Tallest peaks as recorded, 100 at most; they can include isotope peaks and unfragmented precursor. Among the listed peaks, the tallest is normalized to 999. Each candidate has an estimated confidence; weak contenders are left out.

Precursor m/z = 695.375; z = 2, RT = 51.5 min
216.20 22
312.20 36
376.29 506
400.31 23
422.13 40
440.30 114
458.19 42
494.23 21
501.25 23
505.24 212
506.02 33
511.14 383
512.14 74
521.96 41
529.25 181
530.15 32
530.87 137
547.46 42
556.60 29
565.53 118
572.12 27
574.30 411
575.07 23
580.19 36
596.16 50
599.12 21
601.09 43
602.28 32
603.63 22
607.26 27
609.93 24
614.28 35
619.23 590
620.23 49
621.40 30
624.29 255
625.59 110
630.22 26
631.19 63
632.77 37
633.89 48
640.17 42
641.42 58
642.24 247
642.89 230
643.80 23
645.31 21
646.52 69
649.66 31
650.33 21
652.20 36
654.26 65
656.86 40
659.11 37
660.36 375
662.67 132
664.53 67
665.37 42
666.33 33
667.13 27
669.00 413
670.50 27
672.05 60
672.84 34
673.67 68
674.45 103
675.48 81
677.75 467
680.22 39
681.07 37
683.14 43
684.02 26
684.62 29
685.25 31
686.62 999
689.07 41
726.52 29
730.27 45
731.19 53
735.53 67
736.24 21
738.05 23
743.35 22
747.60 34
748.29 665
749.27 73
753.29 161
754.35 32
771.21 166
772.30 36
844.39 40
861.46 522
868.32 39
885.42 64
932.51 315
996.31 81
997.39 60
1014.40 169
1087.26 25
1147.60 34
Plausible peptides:
  ELSQALENEK[TMT6plex], confident, 99%
Modifications: a TMT 6/10/11-plex tag on K10
Explained intensity: 59%
Cleavages seen: 8 of 9
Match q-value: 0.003
Taxon: Mus musculus
Measured neutral mass: 1388.735 Da
Identified fragments: 376.29 y1+, 458.19 b4+, 505.24 y2+, 511.14 b5-H2O+, 529.25 b5+, 530.15 b5+ 13C, 530.87 y7++, 574.30 y8++, 614.28 a6+, 619.23 y3+, 620.23 y3+ 13C, 624.29 b6-H2O+, 642.24 b6+, 686.62 p-H2O++, 743.35 a7+, 748.29 y4+, 749.27 y4+ 13C, 753.29 b7-H2O+, 771.21 b7+, 772.30 b7+ 13C, 844.39 y5-NH3+, 861.46 y5+, 868.32 b8-NH3+, 885.42 b8+, 932.51 y6+, 996.31 b9-H2O+, 1014.40 b9+, 1147.60 y8+

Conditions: Species sampled: Mus musculus. The sample was digested using trypsin. Method used for fragmentation: CID. Fragments were measured at unit resolution, so match them within 0.5 m/z.